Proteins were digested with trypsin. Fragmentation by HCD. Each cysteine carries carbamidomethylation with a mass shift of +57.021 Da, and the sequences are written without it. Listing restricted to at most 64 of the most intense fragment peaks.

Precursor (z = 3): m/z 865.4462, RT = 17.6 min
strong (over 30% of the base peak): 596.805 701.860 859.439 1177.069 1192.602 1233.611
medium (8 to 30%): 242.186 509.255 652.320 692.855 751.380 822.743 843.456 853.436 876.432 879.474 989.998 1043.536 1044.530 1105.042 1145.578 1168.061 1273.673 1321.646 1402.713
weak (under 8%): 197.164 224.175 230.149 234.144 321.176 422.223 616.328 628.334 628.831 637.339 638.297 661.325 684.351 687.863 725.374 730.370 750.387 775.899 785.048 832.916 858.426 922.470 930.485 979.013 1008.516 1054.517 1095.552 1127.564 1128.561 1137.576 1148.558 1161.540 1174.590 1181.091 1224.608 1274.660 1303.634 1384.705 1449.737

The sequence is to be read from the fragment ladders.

The uncharged mass of the precursor at m/z 865.4462 (3+) is 2593.317 Da.

Stepping through the y ions from the C-terminus, beginning from water plus a proton (19.018):
y2 234.144: +215.126 = a gap that could be K + S
y3 321.176: +87.032 = S
y4 422.223: +101.047 = T
y5 509.255: +87.032 = S
y6 638.297: +129.042 = E
y7 751.380: +113.083 = L/I
y8 879.474: +128.094 = K
y9 1008.516: +129.042 = E
y10 1095.552: +87.036 = S
y11 1192.602: +97.050 = P
y12 1321.646: +129.044 = E
y13 1449.737: +128.091 = K
Remaining mass between the last y ion and MH+: 1144.59 = residues left unassigned

b-ion ladder, read starting at the N-terminus, from a single proton (1.007):
b2 242.186: +241.179 = a gap that could be K + L/I
b 616.328: +374.142 = residues left unassigned
b 730.370: +114.042 = N
b 843.456: +113.086 = L/I
b 930.485: +87.029 = S
b 1044.530: +114.045 = N
b 1145.578: +101.048 = T
b 1273.673: +128.095 = K
b 1402.713: +129.040 = E

Combined: <gap 241.179><gap 374.142>NLSNTKEPSEKLESTS<gap 215.126>. These steps give only the mass of each gap. Read L as L or I.

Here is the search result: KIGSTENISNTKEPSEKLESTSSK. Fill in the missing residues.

The gap of 241.179 is KI, calculated 241.179.
The gap of 374.142 is GSTE, calculated 374.144.
The gap of 215.126 is SK, calculated 215.127.
Whole peptide: calculated 2593.308 Da, measured 2593.317.

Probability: 99%
Assignments: 234.144: y2, 321.176: y3, 422.223: y4, 509.255: y5, 638.297: y6, 751.380: y7, 879.474: y8, 1008.516: y9, 1095.552: y10, 1192.602: y11, 596.805: y11++, 1321.646: y12, 661.325: y12++, 1449.737: y13, 725.374: y13++, 775.899: y14++, 832.916: y15++, 876.432: y16++, 989.998: y18++, 1054.517: y19++, 1105.042: y20++, 1148.558: y21++, 1177.069: y22++, 785.048: y22+++, 1233.611: y23++, 822.743: y23+++, 242.186: b2, 616.328: b6, 730.370: b7, 843.456: b8, 930.485: b9, 1044.530: b10, 1145.578: b11, 1273.673: b12, 637.339: b12++, 1402.713: b13, 701.860: b13++, 750.387: b14++, 858.426: b16++, 922.470: b17++, 979.013: b18++, 1043.536: b19++, 1137.576: b21++, 1181.091: b22++, 1224.608: b23++, 1174.590: y11-H2O, 1303.634: y12-H2O, 652.320: y12-H2O++, 1168.061: y22-H2O++, 224.175: b2-H2O, 1127.564: b11-H2O, 628.334: b12-H2O++, 628.831: b12-NH3++, 1384.705: b13-H2O, 692.855: b13-H2O++, 859.439: p-H2O+++, 230.149: TK internal, 684.351: PSEKLE internal, 1128.561: b11-H2O M+1